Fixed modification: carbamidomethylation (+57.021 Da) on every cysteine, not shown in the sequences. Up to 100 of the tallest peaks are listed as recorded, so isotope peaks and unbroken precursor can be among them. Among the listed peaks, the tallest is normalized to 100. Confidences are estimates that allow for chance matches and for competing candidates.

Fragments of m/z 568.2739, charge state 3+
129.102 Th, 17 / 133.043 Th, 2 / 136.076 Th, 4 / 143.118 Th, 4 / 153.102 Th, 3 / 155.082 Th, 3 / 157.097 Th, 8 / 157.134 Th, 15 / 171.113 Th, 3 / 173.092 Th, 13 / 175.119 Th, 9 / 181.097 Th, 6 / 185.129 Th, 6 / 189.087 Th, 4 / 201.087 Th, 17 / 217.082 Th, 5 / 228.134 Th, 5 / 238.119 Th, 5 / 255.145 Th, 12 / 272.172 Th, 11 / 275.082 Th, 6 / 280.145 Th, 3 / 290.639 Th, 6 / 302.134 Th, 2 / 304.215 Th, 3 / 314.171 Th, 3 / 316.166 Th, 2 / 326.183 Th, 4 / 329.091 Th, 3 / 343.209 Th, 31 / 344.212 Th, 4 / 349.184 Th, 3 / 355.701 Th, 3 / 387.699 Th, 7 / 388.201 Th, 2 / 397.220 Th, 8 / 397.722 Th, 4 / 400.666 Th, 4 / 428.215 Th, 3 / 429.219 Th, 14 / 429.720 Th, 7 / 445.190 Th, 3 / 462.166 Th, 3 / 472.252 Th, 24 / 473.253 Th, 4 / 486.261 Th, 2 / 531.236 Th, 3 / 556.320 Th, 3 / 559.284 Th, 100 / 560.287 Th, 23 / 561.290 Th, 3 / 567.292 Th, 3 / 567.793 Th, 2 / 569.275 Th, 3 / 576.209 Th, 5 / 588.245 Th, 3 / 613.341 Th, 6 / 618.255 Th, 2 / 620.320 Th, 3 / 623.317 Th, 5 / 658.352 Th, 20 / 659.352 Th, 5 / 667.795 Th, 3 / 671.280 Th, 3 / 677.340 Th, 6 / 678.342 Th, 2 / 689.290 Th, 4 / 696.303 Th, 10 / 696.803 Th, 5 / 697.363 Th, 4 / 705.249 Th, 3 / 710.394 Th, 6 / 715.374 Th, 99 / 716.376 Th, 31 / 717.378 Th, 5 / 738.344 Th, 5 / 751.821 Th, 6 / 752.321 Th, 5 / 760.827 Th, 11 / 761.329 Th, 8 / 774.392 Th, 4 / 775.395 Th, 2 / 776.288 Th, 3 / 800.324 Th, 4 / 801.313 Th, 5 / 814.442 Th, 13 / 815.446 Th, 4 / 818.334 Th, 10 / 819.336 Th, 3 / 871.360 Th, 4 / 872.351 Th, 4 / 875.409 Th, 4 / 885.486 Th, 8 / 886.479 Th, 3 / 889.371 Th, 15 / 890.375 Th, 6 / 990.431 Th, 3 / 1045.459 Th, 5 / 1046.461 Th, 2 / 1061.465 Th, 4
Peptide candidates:
1. AEINCTEAVGVSEAPR 0.99
Elemental formula: C69H115N21O27S; Calculated mass: 1701.7992 Da; Share of listed intensity explained: 71%; Backbone bonds with an ion: 14 of 15; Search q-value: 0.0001; Observed mass: 1701.800 Da
Ion assignments: 129.102 -> int. VG-CO, 133.043 -> imm(C(cam)), 143.118 -> int. AV-CO, 157.097 -> int. VG, 171.113 -> int. AV, 173.092 -> a2, 175.119 -> y1, 189.087 -> int. SE-CO, 201.087 -> b2, 217.082 -> int. SE, 228.134 -> int. IN, 255.145 -> y2-NH3, 272.172 -> y2, 275.082 -> int. NC, 280.145 -> y5^2, 302.134 -> int. TEA, 314.171 -> b3, 326.183 -> y3-NH3, 343.209 -> y3, 344.212 -> y3+i, 349.184 -> y7-H2O^2, 428.215 -> b4, 462.166 -> int. CTEA, 472.252 -> y4, 473.253 -> y4+i, 559.284 -> y5, 560.287 -> y5+i, 561.290 -> y5+2i, 588.245 -> b5, 658.352 -> y6, 659.352 -> y6+i, 671.280 -> b6-H2O, 689.290 -> b6, 697.363 -> y7-H2O, 715.374 -> y7, 716.376 -> y7+i, 717.378 -> y7+2i, 800.324 -> b7-H2O, 801.313 -> b7-NH3, 814.442 -> y8, 815.446 -> y8+i, 818.334 -> b7, 819.336 -> b7+i, 871.360 -> b8-H2O, 872.351 -> b8-NH3, 885.486 -> y9, 889.371 -> b8, 890.375 -> b8+i, 1045.459 -> b10, 1046.461 -> b10+i

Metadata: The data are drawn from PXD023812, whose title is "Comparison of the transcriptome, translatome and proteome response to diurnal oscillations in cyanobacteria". Species of origin: Synechocystis sp. PCC 6803 substr. GT-I. Conditions of this sample: strain: PCC 6803 substrain GT-I; material: cells; medium: BG-11; setting: turbidostat photobioreactor, artificial day-night light regime, 7% CO2. The protease here was trypsin. Spectra were acquired by HCD fragmentation; the instrument was Q Exactive HF.